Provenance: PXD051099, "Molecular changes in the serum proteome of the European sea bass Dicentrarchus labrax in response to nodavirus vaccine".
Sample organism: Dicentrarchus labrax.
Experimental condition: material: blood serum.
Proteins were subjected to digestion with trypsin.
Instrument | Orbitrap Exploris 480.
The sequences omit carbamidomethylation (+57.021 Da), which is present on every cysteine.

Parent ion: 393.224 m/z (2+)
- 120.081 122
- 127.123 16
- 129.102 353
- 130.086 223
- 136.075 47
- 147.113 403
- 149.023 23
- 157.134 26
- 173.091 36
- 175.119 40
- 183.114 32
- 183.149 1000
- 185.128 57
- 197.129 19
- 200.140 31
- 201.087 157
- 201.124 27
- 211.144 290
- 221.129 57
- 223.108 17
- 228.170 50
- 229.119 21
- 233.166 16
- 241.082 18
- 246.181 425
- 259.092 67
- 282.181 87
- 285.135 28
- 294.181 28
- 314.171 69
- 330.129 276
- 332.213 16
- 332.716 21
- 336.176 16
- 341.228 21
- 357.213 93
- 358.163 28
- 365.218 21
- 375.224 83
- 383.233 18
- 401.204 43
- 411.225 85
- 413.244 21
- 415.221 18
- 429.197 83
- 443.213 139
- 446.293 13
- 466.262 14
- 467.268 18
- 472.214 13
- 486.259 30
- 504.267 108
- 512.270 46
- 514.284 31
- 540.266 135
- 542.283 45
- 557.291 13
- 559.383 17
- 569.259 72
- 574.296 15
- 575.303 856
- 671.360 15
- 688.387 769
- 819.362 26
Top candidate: PLAEEVK
Est. probability: 99%
Alternative assignments: none in contention
Formula: C35H60N8O12 | Calculated monoisotopic mass: 784.4331 Da | Intensity explained: 87% | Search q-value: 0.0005 | Organism: Dicentrarchus labrax | Observed mass: 784.433 Da | Cleavage: one end was not made by the enzyme | Stretches of unproven order: none
Fragment annotation:
- 120.081 122 <unknown>
- 127.123 16 <unknown>
- 129.102 353 <y1-H2O>
- 130.086 223 <y1-NH3>
- 136.075 47 <unknown>
- 147.113 403 <y1>
- 149.023 23 <unknown>
- 157.134 26 <int. LA-CO>
- 173.091 36 <int. AE-CO>
- 175.119 40 <unknown>
- 183.114 32 <unknown>
- 183.149 1000 <a2>
- 185.128 57 <int. LA>
- 197.129 19 <unknown>
- 200.140 31 <unknown>
- 201.087 157 <int. AE>
- 201.124 27 <int. EV-CO>
- 211.144 290 <b2>
- 221.129 57 <unknown>
- 223.108 17 <unknown>
- 228.170 50 <y2-H2O>
- 229.119 21 <int. EV>
- 233.166 16 <unknown>
- 241.082 18 <int. EE-H2O>
- 246.181 425 <y2>
- 259.092 67 <int. EE>
- 282.181 87 <b3>
- 285.135 28 <unknown>
- 294.181 28 <unknown>
- 314.171 69 <int. LAE>
- 330.129 276 <int. AEE>
- 332.213 16 <unknown>
- 332.716 21 <unknown>
- 336.176 16 <unknown>
- 341.228 21 <unknown>
- 357.213 93 <y3-H2O>
- 358.163 28 <int. EEV>
- 365.218 21 <unknown>
- 375.224 83 <y3>
- 383.233 18 <unknown>
- 401.204 43 <unknown>
- 411.225 85 <b4>
- 413.244 21 <unknown>
- 415.221 18 <unknown>
- 429.197 83 <int. AEEV>
- 443.213 139 <int. LAEE>
- 446.293 13 <unknown>
- 466.262 14 <unknown>
- 467.268 18 <unknown>
- 472.214 13 <unknown>
- 486.259 30 <y4-H2O>
- 504.267 108 <y4>
- 512.270 46 <a5>
- 514.284 31 <unknown>
- 540.266 135 <b5>
- 542.283 45 <unknown>
- 557.291 13 <y5-H2O>
- 559.383 17 <unknown>
- 569.259 72 <unknown>
- 574.296 15 <unknown>
- 575.303 856 <y5>
- 671.360 15 <y6-NH3>
- 688.387 769 <y6>
- 819.362 26 <unknown>